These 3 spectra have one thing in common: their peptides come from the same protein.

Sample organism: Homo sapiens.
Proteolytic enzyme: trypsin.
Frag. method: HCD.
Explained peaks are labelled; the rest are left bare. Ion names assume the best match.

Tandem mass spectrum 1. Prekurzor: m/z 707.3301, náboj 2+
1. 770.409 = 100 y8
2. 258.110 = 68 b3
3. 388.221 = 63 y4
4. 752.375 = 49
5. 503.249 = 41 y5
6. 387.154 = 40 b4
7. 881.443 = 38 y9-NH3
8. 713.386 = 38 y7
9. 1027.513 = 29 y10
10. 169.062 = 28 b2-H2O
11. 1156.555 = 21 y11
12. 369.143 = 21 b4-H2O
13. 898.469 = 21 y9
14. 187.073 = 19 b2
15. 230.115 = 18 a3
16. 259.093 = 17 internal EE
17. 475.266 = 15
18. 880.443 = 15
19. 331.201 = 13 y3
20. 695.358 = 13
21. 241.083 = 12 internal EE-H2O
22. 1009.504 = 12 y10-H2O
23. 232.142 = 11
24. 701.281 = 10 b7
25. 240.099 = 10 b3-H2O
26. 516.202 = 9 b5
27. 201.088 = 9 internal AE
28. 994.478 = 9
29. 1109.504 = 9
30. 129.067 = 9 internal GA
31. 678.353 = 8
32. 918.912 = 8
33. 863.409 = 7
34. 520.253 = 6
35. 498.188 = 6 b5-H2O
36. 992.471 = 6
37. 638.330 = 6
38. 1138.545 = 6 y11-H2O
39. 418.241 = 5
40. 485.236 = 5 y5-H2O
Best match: [+42.0106]-SGAEEQGPIDGPSK (prob. 0.99)

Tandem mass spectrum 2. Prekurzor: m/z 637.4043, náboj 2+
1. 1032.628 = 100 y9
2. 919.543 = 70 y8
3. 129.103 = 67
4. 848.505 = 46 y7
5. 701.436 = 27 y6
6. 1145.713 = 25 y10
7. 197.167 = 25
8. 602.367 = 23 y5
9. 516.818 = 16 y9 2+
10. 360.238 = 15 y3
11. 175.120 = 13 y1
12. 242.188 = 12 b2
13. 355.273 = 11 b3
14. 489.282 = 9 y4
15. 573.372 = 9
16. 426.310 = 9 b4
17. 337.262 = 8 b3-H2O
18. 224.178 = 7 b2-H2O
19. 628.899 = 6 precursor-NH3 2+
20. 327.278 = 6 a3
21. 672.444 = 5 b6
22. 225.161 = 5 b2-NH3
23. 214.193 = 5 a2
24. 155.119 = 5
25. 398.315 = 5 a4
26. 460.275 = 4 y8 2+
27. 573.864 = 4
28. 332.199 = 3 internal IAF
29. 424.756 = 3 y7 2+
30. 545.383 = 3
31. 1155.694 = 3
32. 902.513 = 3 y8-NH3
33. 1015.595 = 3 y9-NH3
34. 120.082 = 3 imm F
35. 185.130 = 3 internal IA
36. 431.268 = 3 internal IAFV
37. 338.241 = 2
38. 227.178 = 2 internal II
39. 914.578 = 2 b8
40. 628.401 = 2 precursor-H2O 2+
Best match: KIIAFVLEGKR (prob. 0.99)

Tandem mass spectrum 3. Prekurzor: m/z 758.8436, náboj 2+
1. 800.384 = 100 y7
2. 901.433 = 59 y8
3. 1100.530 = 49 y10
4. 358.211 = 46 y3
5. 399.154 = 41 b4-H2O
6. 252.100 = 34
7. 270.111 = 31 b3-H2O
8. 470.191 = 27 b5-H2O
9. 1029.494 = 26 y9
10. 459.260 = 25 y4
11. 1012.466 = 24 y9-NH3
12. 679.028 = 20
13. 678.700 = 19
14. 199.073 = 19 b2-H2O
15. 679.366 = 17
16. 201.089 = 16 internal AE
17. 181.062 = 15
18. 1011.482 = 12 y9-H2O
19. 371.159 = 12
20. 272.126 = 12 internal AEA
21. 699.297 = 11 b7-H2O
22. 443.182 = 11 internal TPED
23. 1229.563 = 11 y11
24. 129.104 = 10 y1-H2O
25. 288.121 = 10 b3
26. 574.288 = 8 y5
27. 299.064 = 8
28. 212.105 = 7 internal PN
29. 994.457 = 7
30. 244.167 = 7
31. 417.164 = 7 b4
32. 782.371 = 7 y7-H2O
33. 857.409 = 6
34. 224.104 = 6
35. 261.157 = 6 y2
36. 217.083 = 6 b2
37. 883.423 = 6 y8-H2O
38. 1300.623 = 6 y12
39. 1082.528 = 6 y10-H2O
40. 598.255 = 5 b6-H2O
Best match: [+42.0106]-SSAEAQTPEDTPNK (prob. 0.99)

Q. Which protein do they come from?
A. Trans-Golgi network integral membrane protein 2 (TGOLN2, O43493).

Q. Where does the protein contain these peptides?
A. SSAEAQTPEDTPNK (70-83), SGAEEQGPIDGPSK (224-237), KIIAFVLEGKR (408-418).

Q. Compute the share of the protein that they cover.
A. A total of 39 of 437 residues (9%).